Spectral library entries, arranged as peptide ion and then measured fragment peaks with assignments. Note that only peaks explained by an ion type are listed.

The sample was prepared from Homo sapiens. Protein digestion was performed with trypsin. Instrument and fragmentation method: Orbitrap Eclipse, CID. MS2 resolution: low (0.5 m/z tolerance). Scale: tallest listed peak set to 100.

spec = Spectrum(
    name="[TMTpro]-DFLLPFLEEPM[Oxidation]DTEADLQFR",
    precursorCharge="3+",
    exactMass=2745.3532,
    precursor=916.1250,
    moz=[793.51, 670.00, 1408.76, 1338.64, 794.48, 1409.76, 1339.63, 1279.72, 977.67, 1149.24, 734.44, 1150.59, 575.90, 678.36, 450.22, 749.44, 1280.66, 1286.81, 660.99, 1037.59, 640.52, 680.46, 563.37, 1038.64, 705.01, 322.23, 855.60, 799.07, 1151.76, 878.39, 1467.64, 1094.56, 935.23, 1277.72, 979.53, 1468.68, 1035.26, 1320.55],
    I=[100, 74, 41, 41, 32, 24, 24, 21, 19, 18, 15, 15, 14, 14, 14, 13, 13, 13, 12, 11, 10, 9, 9, 9, 9, 8, 8, 8, 8, 7, 7, 7, 6, 6, 6, 6, 5, 5],
    label=["b(4)", "y(11) 2+", "b(9)", "y(11)", "b(4) 13C", "b(9) 13C", "y(11) 13C", "b(8)", "y(16) 2+", "b(17) 2+", "y(12) 2+", "b(7)", "b(7) 2+", "y(5)", "y(3)", "y(6)", "b(8) 13C", "b(19) 2+", "y(11)-H2O 2+", "b(6)", "b(8) 2+", "b(3)", "y(4)", "b(6) 13C", "b(9) 2+", "y(2)", "y(14) 2+", "y(13) 2+", "b(7) 13C", "y(7)", "y(12)", "y(9)", "b(13) 2+", "b(19)-H2O 2+", "y(8)", "y(12) 13C", "b(15) 2+", "y(11)-H2O"]
)
Certainty: 90%
Lower-ranked matches: [TMTpro]-DFLLPFLEEP[Oxidation]MDTEADLQFR - 10%

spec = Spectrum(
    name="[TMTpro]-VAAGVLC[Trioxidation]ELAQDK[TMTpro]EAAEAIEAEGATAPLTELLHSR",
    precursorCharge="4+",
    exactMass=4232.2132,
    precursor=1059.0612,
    moz=[1009.58, 985.66, 1140.55, 942.98, 815.58, 1230.21, 1090.06, 1277.60, 404.29, 1178.37, 1253.94, 702.43, 1065.56, 546.32, 904.66, 475.31, 1066.60, 1237.69, 1136.74, 1004.66, 816.57, 1137.70, 1208.66, 1095.58, 703.47, 1365.77, 1238.65, 1279.66, 1366.72, 533.40, 547.40],
    I=[100, 32, 24, 20, 20, 19, 19, 15, 15, 14, 13, 12, 12, 11, 11, 10, 8, 8, 7, 6, 5, 5, 5, 4, 4, 4, 4, 4, 4, 3, 3],
    label=["y(26) 3+", "y(25) 3+", "y(22) 2+ or y(29) 3+", "y(24) 3+", "b(6)", "y(32) 3+", "y(28) 3+", "y(34) 3+", "b(1)", "b(17) 2+", "y(33) 3+", "b(5)", "y(9)", "b(3)", "y(17) 2+", "b(2)", "y(9) 13C", "y(11)", "y(10)", "y(19) 2+", "b(6) 13C", "y(10) 13C", "b(9)", "b(8)", "b(5) 13C", "y(13)", "y(11) 13C", "b(10)", "y(13) 13C", "y(9) 2+", "b(3) 13C"]
)
Certainty: 85%